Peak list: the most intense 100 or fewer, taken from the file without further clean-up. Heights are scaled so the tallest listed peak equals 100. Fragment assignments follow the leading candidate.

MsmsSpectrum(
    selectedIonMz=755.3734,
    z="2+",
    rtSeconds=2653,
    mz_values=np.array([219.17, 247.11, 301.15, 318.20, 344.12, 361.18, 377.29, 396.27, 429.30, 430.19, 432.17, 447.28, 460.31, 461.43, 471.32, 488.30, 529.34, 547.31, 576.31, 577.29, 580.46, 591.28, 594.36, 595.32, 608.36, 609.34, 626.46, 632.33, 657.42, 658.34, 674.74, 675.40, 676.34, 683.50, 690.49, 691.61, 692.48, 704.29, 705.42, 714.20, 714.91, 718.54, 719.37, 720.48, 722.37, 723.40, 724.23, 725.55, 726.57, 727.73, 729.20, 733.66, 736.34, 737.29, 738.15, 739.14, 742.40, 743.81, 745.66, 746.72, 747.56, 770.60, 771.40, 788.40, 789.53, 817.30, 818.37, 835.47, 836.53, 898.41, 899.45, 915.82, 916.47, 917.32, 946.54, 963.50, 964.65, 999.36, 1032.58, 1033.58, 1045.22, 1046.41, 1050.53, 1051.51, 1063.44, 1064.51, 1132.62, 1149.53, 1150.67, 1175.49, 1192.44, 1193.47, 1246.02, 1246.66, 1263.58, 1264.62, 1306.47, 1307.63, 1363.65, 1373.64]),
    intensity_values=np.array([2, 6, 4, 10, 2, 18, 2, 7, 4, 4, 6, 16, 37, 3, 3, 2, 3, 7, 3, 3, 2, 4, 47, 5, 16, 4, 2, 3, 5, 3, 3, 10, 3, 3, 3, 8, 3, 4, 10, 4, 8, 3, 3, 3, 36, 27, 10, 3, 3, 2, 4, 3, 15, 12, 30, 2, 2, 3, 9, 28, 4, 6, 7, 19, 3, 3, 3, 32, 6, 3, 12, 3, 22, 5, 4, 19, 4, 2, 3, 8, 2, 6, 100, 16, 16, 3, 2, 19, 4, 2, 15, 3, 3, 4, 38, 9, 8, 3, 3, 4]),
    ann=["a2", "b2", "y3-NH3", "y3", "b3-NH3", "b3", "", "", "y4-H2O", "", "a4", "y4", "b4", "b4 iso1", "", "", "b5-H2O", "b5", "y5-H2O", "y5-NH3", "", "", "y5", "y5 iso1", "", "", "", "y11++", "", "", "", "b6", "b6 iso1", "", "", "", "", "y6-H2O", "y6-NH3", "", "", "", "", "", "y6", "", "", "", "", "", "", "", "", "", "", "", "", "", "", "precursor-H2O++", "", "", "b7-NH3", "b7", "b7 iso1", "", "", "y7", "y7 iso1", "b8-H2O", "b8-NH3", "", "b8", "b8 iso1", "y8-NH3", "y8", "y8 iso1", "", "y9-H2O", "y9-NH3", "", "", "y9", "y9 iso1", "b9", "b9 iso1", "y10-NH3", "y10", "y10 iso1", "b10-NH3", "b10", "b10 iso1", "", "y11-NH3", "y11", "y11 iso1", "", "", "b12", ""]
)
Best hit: M[Oxidation]VNVSQLQFENGK - 99%
Modified residues: oxidation on M1
Matched intensity: 71%

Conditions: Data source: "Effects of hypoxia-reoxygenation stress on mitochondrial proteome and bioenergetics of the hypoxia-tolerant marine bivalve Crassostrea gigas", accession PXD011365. Material from Magallana gigas was analysed. Experimental condition: material: gill mitochondria. The enzyme used for digestion was trypsin. Ion dissociation was performed by CID. Fragment masses are of low resolution, good to about 0.5 m/z.